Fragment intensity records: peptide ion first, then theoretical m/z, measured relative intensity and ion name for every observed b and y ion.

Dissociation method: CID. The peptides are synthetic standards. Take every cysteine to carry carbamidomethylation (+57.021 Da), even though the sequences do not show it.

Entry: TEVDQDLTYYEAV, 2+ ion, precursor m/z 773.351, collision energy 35
[231.098, 6] <b2>
[318.166, 3] <y3>
[330.166, 2] <b3>
[445.193, 4] <b4>
[481.229, 32] <y4>
[573.251, 25] <b5>
[644.293, 52] <y5>
[688.278, 23] <b6>
[745.340, 100] <y6>
[801.362, 38] <b7>
[858.424, 7] <y7>
[902.410, 44] <b8>
[1065.474, 23] <b9>
[1101.510, 8] <y9>
[1216.537, 7] <y10>
[1228.537, 7] <b10>
[1315.605, 3] <y11>
[1357.579, 13] <b11>
[1428.617, 2] <b12>

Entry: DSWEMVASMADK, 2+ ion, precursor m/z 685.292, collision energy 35
[203.066, 1] <b2>
[262.140, 10] <y2>
[333.177, 17] <y3>
[361.181, 1] <y7²⁺>
[389.146, 14] <b3>
[464.217, 31] <y4>
[491.223, 3] <y9²⁺>
[518.188, 26] <b4>
[551.249, 100] <y5>
[584.262, 60] <y10²⁺>
[622.286, 94] <y6>
[627.778, 2] <y11²⁺>
[649.229, 36] <b5>
[721.355, 61] <y7>
[748.297, 54] <b6>
[819.334, 69] <b7>
[852.395, 59] <y8>
[906.366, 23] <b8>
[981.438, 40] <y9>
[1037.407, 5] <b9>
[1108.444, 15] <b10>
[1167.517, 5] <y10>
[1223.471, 7] <b11>

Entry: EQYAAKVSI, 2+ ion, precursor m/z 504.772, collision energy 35
[219.134, 21] <y2>
[223.652, 1] <y4²⁺>
[258.108, 6] <b2>
[259.171, 1] <y5²⁺>
[294.689, 1] <y6²⁺>
[318.202, 6] <y3>
[376.221, 11] <y7²⁺>
[395.708, 1] <b7²⁺>
[421.172, 7] <b3>
[439.224, 4] <b8²⁺>
[440.250, 1] <y8²⁺>
[446.297, 100] <y4>
[492.209, 2] <b4>
[517.334, 31] <y5>
[563.246, 2] <b5>
[588.372, 18] <y6>
[691.341, 1] <b6>
[751.435, 26] <y7>
[790.409, 5] <b7>
[877.441, 3] <b8>
[879.493, 1] <y8>

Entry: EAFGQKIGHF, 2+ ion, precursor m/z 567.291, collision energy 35
[166.086, 1] <y1>
[201.087, 6] <b2>
[301.176, 1] <y5²⁺>
[303.145, 13] <y2>
[331.169, 1] <b6²⁺>
[348.155, 3] <b3>
[360.167, 21] <y3>
[365.206, 2] <y6²⁺>
[393.716, 18] <y7²⁺>
[405.177, 2] <b4>
[416.222, 1] <b8²⁺>
[467.251, 100] <y8²⁺>
[473.251, 19] <y4>
[484.751, 91] <b9²⁺>
[502.769, 22] <y9²⁺>
[533.235, 5] <b5>
[601.346, 32] <y5>
[661.330, 3] <b6>
[729.404, 9] <y6>
[774.414, 10] <b7>
[786.426, 43] <y7>
[831.436, 6] <b8>
[933.494, 16] <y8>
[968.495, 3] <b9>
[1004.531, 1] <y9>

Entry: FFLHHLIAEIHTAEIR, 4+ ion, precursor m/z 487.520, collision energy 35
[144.605, 1] <y2²⁺>
[175.119, 13] <y1>
[209.126, 4] <y3²⁺>
[228.120, 11] <b5³⁺>
[273.147, 1] <b4²⁺>
[280.496, 1] <y7³⁺>
[288.203, 65] <y2>
[295.144, 44] <b2>
[295.169, 44] <y5²⁺>
[303.510, 3] <b7³⁺>
[323.510, 8] <y8³⁺>
[327.189, 6] <b8³⁺>
[347.189, 1] <y9³⁺>
[363.698, 14] <y6²⁺>
[370.203, 3] <b9³⁺>
[398.219, 45] <b6²⁺>
[408.228, 8] <b3>
[417.246, 13] <y3>
[420.240, 51] <y7²⁺>
[453.584, 37] <b11³⁺>
[454.761, 35] <b7²⁺>
[468.265, 50] <y12³⁺>
[484.762, 1] <y8²⁺>
[490.279, 1] <b8²⁺>
[520.280, 46] <y9²⁺>
[545.287, 90] <b4>
[553.960, 32] <b14³⁺>
[554.801, 69] <b9²⁺>
[576.822, 24] <y10²⁺>
[589.330, 36] <y5>
[591.654, 4] <b15³⁺>
[600.669, 100] <y15³⁺>
[633.364, 18] <y11²⁺>
[679.872, 5] <b11²⁺>
[682.346, 22] <b5>
[701.894, 56] <y12²⁺>
[726.389, 7] <y6>
[730.396, 11] <b12²⁺>
[770.423, 3] <y13²⁺>
[795.430, 8] <b6>
[830.436, 1] <b14²⁺>
[839.473, 1] <y7>
[900.499, 1] <y15²⁺>
[908.514, 2] <b7>
[968.516, 1] <y8>
[979.551, 1] <b8>
[1039.553, 1] <y9>
[1108.594, 1] <b9>
[1152.637, 2] <y10>
[1221.678, 1] <b10>

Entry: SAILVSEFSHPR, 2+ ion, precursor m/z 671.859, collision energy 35
[272.160, 27] <b3>
[272.172, 27] <y2>
[385.245, 15] <b4>
[409.231, 8] <y3>
[430.206, 9] <y7²⁺>
[479.741, 2] <y8²⁺>
[484.313, 9] <b5>
[496.263, 8] <y4>
[536.277, 8] <b10²⁺>
[536.283, 8] <y9²⁺>
[571.345, 46] <b6>
[584.803, 7] <b11²⁺>
[592.825, 7] <y10²⁺>
[628.343, 11] <y11²⁺>
[643.331, 100] <y5>
[700.388, 6] <b7>
[772.374, 9] <y6>
[847.456, 2] <b8>
[859.406, 34] <y7>
[934.488, 3] <b9>
[958.474, 23] <y8>
[1071.547, 16] <b10>
[1071.558, 16] <y9>
[1168.600, 3] <b11>
[1184.642, 1] <y10>
[1255.679, 1] <y11>

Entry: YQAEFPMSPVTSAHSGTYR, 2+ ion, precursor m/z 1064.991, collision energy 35
[338.182, 1] <y2>
[363.166, 2] <b3>
[439.230, 2] <y3>
[490.233, 2] <y9²⁺>
[492.209, 4] <b4>
[496.251, 4] <y4>
[583.283, 11] <y5>
[588.294, 1] <y11²⁺>
[631.810, 2] <y12²⁺>
[639.277, 11] <b5>
[720.342, 17] <y6>
[736.330, 2] <b6>
[773.853, 1] <b14²⁺>
[791.379, 7] <y7>
[817.369, 1] <b15²⁺>
[845.880, 1] <b16²⁺>
[867.371, 5] <b7>
[878.411, 13] <y8>
[883.912, 3] <y16²⁺>
[896.404, 1] <b17²⁺>
[954.403, 10] <b8>
[977.936, 1] <b18²⁺>
[979.459, 18] <y9>
[983.460, 2] <y18²⁺>
[1051.455, 1] <b9>
[1078.528, 2] <y10>
[1150.524, 4] <b10>
[1175.580, 56] <y11>
[1251.571, 3] <b11>
[1262.612, 23] <y12>
[1338.604, 2] <b12>
[1393.653, 7] <y13>
[1409.641, 2] <b13>
[1490.706, 100] <y14>
[1546.699, 8] <b14>
[1633.732, 3] <b15>
[1637.774, 13] <y15>
[1690.753, 1] <b16>
[1766.817, 2] <y16>
[1791.801, 1] <b17>
[1837.854, 3] <y17>
[1954.864, 1] <b18>